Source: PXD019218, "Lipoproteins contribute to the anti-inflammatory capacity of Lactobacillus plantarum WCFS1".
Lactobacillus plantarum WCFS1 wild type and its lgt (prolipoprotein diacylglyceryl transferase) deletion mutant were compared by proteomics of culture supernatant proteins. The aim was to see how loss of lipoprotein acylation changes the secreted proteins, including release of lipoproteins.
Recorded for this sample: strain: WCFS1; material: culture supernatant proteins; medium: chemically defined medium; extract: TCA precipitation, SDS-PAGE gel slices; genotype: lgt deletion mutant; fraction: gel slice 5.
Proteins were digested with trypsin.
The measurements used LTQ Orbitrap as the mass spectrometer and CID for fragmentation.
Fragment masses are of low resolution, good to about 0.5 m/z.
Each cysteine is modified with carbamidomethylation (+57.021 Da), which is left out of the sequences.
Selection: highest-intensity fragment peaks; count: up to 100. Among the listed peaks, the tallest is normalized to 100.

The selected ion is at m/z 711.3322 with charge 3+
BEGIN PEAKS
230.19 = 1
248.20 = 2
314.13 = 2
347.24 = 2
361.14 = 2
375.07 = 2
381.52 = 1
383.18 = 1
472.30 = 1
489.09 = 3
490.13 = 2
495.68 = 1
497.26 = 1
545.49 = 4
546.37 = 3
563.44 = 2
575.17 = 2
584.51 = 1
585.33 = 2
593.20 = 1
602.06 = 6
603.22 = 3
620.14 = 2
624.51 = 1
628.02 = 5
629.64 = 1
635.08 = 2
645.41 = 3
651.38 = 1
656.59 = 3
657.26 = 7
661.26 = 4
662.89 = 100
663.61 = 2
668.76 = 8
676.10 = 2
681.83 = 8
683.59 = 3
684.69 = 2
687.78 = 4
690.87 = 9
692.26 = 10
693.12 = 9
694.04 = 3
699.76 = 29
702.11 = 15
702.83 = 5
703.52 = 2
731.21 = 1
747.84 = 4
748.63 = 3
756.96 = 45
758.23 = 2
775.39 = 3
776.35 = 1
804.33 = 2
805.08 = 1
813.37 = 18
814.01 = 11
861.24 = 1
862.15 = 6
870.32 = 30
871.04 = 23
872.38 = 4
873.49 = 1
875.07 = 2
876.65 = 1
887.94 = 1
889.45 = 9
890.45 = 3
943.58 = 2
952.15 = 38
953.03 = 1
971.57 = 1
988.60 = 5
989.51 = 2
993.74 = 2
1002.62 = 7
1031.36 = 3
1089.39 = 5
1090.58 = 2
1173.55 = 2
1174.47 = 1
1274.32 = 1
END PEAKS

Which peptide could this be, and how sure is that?
AGTYNLEEENYSHGYRTK, probability 0.99

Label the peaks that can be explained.
b17^3 at 662.89, y12^2 at 756.96, y15^2 at 952.15, y14^2 at 870.32, y13^2 at 813.37, y11^2 at 692.26, y16^3 at 668.76, y16^2 at 1002.62, y10^2 at 628.02, y12-H2O^2 at 747.84, y9^2 at 563.44, b6 at 620.14

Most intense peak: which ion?
The ion observed at m/z 662.89 is b17^3. It represents the first 17 residues (AGTYNLEEENYSHGYRT), charge 3+.

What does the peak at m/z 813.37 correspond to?
m/z: 813.37 | Ion: y13^2 | Description: the last 13 residues (LEEENYSHGYRTK), charge 2+

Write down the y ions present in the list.
y9, y10, y11, y12, y13, y14, y15 and y16.

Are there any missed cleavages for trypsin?
Yes, 1: after R16.